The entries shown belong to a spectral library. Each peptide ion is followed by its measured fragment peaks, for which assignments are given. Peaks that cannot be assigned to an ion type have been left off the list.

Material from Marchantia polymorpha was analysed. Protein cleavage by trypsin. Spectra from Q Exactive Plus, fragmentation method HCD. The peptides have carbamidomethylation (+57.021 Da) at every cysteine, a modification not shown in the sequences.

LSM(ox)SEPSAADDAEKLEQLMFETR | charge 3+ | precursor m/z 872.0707
120.081	32	F immonium
173.128	7	a2+
175.118	9	y1+
217.064	5	int(SM(ox)-H2O)
235.074	15	int(SM(ox))
276.167	7	y2+
348.158	5	b3+
417.180	6	b4-H2O+
546.222	6	b5-H2O+
552.278	5	y4+
683.317	7	y5+
796.392	5	y6+
898.420	6	y15++
924.447	6	y7+
977.464	6	y17++
1017.476	6	y18-NH3++
1025.993	57	y18++
1026.489	100	y18++ isotope
1053.500	8	y8+
1081.504	5	y19-H2O++
1134.033	9	y20++
1134.527	20	y20++ isotope
1166.593	8	y9+
P(correct): 99%

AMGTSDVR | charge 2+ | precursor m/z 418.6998
104.053	15	M immonium
131.081	3	int(GT-CO)
158.092	4	y1-NH3+
159.076	5	int(GT)
175.090	75	a2+
175.118	21	y1+
189.069	3	int(MG)
203.084	18	b2+
260.106	3	b3+
274.187	60	y2+
308.656	4	y6-H2O++
374.176	6	y7-H2O++
383.179	3	y7++
389.212	3	y3+
476.244	9	y4+
577.294	10	y5+
616.303	13	y6-H2O+
634.314	100	y6+
765.353	4	y7+
P(correct): 99%

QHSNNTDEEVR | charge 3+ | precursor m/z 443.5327
101.071	12	a1+
102.055	30	E immonium
110.072	13	H immonium
158.092	14	y1-NH3+
175.119	81	y1+
217.081	14	int(TD)
248.114	22	b2-H2O+
249.098	39	b2-NH3+
257.160	14	y2-NH3+
266.124	11	b2+
274.187	98	y2+
282.612	11	b5-NH3++
332.644	11	b6-H2O++
336.128	10	b3-NH3+
385.217	10	y3-H2O+
403.230	59	y3+
449.190	17	b4-H2O+
467.202	11	b4+
514.259	23	y4-H2O+
532.273	90	y4+
563.232	18	b5-H2O+
564.218	20	b5-NH3+
581.242	16	b5+
647.300	100	y5+
748.344	12	y6+
P(correct): 99%